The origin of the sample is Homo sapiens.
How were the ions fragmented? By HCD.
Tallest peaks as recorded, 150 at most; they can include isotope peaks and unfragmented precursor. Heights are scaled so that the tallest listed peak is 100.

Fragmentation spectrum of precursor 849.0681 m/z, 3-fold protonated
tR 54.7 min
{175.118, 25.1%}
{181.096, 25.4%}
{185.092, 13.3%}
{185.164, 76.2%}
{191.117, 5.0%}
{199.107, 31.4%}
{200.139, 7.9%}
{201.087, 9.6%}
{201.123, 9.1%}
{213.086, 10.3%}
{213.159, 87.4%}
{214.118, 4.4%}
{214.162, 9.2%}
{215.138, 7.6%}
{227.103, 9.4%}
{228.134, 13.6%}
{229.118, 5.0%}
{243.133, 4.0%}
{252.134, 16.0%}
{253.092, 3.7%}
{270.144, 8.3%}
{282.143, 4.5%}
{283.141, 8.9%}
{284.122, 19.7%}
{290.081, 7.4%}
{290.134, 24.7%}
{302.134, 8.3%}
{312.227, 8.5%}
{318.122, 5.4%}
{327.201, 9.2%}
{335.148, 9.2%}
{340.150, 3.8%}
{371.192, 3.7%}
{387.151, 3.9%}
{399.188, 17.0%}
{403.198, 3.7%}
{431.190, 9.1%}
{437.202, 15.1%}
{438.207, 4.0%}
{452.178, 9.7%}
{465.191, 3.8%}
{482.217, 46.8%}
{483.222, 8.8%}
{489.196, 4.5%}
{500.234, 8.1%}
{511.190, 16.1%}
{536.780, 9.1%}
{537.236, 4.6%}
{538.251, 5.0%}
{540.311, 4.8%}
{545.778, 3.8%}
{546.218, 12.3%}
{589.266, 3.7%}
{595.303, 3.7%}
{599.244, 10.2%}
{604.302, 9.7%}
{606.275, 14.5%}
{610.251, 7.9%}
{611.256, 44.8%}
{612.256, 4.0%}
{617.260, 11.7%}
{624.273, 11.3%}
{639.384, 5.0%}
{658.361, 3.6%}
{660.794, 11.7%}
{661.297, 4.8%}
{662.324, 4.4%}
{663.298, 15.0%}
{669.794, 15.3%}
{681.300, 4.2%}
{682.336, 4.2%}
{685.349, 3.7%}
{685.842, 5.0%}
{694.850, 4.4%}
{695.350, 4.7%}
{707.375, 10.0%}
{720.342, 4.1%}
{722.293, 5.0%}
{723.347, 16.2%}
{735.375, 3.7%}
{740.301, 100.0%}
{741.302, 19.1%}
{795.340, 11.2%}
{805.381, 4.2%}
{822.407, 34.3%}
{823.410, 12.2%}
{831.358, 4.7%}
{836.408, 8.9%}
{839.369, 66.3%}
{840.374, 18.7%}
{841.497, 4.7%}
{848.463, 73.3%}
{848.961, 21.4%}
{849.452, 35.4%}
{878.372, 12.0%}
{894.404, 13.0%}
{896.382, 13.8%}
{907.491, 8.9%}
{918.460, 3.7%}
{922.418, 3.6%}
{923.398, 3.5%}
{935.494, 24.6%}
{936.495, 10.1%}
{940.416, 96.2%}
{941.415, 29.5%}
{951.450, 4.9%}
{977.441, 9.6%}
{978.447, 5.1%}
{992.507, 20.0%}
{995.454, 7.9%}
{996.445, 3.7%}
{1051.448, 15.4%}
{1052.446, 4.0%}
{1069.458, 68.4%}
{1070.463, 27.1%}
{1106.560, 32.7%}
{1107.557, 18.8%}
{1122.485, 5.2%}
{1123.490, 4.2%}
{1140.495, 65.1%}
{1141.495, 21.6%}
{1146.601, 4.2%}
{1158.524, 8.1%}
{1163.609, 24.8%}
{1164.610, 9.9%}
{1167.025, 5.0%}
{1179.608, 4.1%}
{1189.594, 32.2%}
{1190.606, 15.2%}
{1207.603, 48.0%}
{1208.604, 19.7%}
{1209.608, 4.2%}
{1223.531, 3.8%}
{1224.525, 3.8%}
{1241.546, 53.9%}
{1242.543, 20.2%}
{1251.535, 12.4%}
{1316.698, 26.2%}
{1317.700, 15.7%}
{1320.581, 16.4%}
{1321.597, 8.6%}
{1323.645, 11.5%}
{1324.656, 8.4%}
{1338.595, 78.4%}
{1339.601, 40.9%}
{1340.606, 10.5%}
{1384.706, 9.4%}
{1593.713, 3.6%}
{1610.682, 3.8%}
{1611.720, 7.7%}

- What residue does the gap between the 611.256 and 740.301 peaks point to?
  That is a gap of 129.045, so it matches glutamate (E) (residue mass 129.043).

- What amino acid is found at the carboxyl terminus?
  Arginine, written R.

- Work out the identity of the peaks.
  y1 at 175.118 | y2 at 335.148 | y3 at 482.217 | y4 at 611.256 | y5 at 740.301 | y6 at 839.369 | y7 at 940.416 | y8 at 1069.458 | y9 at 1140.495 | y10 at 1241.546 | y11 at 1338.595 | y21^2+ at 1167.025 | b2 at 213.159 | b3 at 312.227 | b7 at 707.375 | b8 at 822.407 | b9 at 935.494 | b10 at 992.507 | b11 at 1106.560 | b12 at 1207.603 | b12^2+ at 604.302 | y2-NH3 at 318.122 | y3-NH3 at 465.191 | y5-H2O at 722.293 | y7-NH3 at 923.398 | y8-H2O at 1051.448 | y9-H2O at 1122.485 | y10-H2O at 1223.531 | y10-NH3 at 1224.525 | y11-H2O at 1320.581 | y11-H2O^2+ at 660.794 | b8-NH3 at 805.381 | b8-NH3^2+ at 403.198 | b9-NH3 at 918.460 | b12-H2O at 1189.594 | b12-H2O^2+ at 595.303 | a2 at 185.164 | a9 at 907.491 | a12 at 1179.608 | TP-H2O internal at 181.096 | TP internal at 199.107 | AE internal at 201.087 | TV internal at 201.123 | DI internal at 229.118 | PTA-H2O internal at 252.134 | HD internal at 253.092 | PTA internal at 270.144 | TAE-H2O internal at 284.122 | TAE internal at 302.134 | TPTA internal at 371.192 | PTAE internal at 399.188 | PTAET internal at 500.234 | b2 iso1 at 214.162 | y3 iso1 at 483.222 | y4 iso1 at 612.256 | y11-H2O^2+ iso1 at 661.297 | y5 iso1 at 741.302 | b8 iso1 at 823.410 | y6 iso1 at 840.374 | b9 iso1 at 936.495 | y7 iso1 at 941.415 | y8-H2O iso1 at 1052.446 | y8 iso1 at 1070.463 | b11 iso1 at 1107.557 | y9-H2O iso1 at 1123.490 | y9 iso1 at 1141.495 | b12-H2O iso1 at 1190.606 | b12 iso1 at 1208.604 | b12 iso2 at 1209.608 | y10 iso1 at 1242.543 | y11 iso1 at 1339.601 | y11 iso2 at 1340.606

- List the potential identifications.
  VLVSGNHDIGNTPTAETVEEFC(cam)R (0.99)

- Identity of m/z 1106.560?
  Identity of m/z 1106.560: b11 - the first 11 residues (VLVSGNHDIGN), charge 1+.